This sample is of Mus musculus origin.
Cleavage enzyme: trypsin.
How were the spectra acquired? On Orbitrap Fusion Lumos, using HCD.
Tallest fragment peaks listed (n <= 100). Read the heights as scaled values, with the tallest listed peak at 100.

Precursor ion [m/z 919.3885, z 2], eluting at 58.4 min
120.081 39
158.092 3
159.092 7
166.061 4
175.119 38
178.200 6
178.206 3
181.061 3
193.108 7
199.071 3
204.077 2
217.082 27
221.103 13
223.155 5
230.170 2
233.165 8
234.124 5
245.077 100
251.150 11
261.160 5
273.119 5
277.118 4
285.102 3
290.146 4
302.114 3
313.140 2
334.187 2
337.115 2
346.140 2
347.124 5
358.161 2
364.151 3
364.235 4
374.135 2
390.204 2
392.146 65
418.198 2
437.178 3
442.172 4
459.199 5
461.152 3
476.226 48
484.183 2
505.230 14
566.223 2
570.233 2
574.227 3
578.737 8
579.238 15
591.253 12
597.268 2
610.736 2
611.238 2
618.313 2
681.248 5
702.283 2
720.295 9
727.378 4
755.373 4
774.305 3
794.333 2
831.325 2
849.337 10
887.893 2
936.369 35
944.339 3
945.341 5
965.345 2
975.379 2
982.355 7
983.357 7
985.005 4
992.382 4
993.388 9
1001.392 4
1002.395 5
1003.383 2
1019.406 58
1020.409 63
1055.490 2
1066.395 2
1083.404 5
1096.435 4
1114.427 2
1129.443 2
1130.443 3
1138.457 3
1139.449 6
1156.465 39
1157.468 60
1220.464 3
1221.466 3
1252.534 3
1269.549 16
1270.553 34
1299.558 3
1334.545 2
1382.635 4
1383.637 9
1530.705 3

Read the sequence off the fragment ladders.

Precursor at m/z 919.3885 and 2+, hence neutral mass 1836.762 Da.

y-ion ladder, read starting at the C-terminus, from H2O plus a proton (19.018):
y1 175.119: +156.101 = R
y2 290.146: +115.027 = D
y3 476.226: +186.080 = W
y4 591.253: +115.027 = D
y5 720.295: +129.042 = E
y6 849.337: +129.042 = E
y7 936.369: +87.032 = S
y8 1083.404: +147.035 = M(+15.99)
y9 1220.464: +137.060 = H
MH+ exceeds the last y ion by 617.31, corresponding to a gap that this step does not resolve

Reading the b ions from the N-terminus, with a proton (1.007) as the start:
b2 245.077: +244.070 = a gap that may be D + E, or M(+15.99) + P (this step gives no order)
b3 392.146: +147.069 = F
b4 505.230: +113.084 = L/I
b5 618.313: +113.083 = L/I
b6 755.373: +137.060 = H

What the steps support is [244.070]FLLHM[+15.9949]SEEDWDR; they leave the rest open. Leu and Ile weigh the same, so both are written L.

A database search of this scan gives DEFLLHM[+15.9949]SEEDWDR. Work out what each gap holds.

244.070 Da is DE, whose residues add up to 244.070.
Calculated mass 1836.762 Da; observed 1836.762 Da.

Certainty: 99%
Marked peaks: 120.081 (imm F), 158.092 (y1-NH3), 159.092 (imm W), 175.119 (y1), 217.082 (a2), 223.155 (LH-CO internal), 233.165 (FL-CO internal), 245.077 (b2), 251.150 (LH internal), 261.160 (FL internal), 273.119 (y2-NH3), 277.118 (EF internal), 285.102 (HM[+15.9949] internal), 290.146 (y2), 302.114 (DW internal), 364.151 (a3), 364.235 (LLH internal), 374.135 (b3-H2O), 390.204 (EFL internal), 392.146 (b3), 459.199 (y3-NH3), 461.152 (SEED internal), 476.226 (y3), 505.230 (b4), 574.227 (y4-NH3), 578.737 (y9-CH4SO++), 591.253 (y4), 610.736 (y9++), 611.238 (y9++ 13C), 618.313 (b5), 702.283 (y5-H2O), 720.295 (y5), 727.378 (a6), 755.373 (b6), 831.325 (y6-H2O), 849.337 (y6), 936.369 (y7), 1019.406 (y8-CH4SO), 1020.409 (y8-CH4SO 13C), 1083.404 (y8), 1156.465 (y9-CH4SO), 1220.464 (y9), 1221.466 (y9 13C), 1269.549 (y10-CH4SO), 1382.635 (y11-CH4SO)